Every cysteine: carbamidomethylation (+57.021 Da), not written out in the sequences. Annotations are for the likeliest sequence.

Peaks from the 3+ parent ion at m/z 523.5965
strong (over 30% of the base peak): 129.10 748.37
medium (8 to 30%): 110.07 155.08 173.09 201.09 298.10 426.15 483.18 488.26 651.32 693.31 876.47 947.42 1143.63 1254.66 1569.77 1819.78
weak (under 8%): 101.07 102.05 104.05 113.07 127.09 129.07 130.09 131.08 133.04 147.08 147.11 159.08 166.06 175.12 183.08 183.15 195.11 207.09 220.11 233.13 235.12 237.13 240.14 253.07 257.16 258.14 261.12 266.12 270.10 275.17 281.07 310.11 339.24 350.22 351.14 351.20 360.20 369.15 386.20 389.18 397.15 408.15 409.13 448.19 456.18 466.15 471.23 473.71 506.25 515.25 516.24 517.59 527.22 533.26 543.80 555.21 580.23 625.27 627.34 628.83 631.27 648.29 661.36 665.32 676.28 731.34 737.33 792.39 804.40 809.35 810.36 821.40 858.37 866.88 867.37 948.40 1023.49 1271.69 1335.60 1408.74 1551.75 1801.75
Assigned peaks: imm(Q) 101.07 | imm(H) 110.07 | int. GP-CO 127.09 | a1 133.04 | int. GP 155.08 | y1 175.12 | int. PY-CO 233.13 | int. PY 261.12 | a2 270.10 | b2 298.10 | int. PIK 339.24 | y3 360.20 | int. PYQ 389.18 | b3-H2O 408.15 | b3-NH3 409.13 | b3 426.15 | b4-NH3 466.15 | y4-NH3 471.23 | b4 483.18 | y4 488.26 | parent-H2O³⁺ 517.59 | y9²⁺ 543.80 | b5 580.23 | y5 651.32 | a6 665.32 | b6-NH3 676.28 | b6 693.31 | y6-NH3 731.34 | y6 748.37 | b7 821.40 | y7 876.47 | y10 1143.63 | y11-NH3 1254.66 | y11 1271.69 | y12 1408.74
Peptide call: CHQGPIKPYQQGR
Confidence in the match: 0.99
Also possible: none close
Chemical formula: C67H105N23O19S
Calculated monoisotopic mass: 1567.7678 Da
Bond coverage: 11 of 12
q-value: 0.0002

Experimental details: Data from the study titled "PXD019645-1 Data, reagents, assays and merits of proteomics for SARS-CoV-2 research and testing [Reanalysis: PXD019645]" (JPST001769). Proteolytic enzyme: trypsin. Instrument | Orbitrap Fusion Lumos.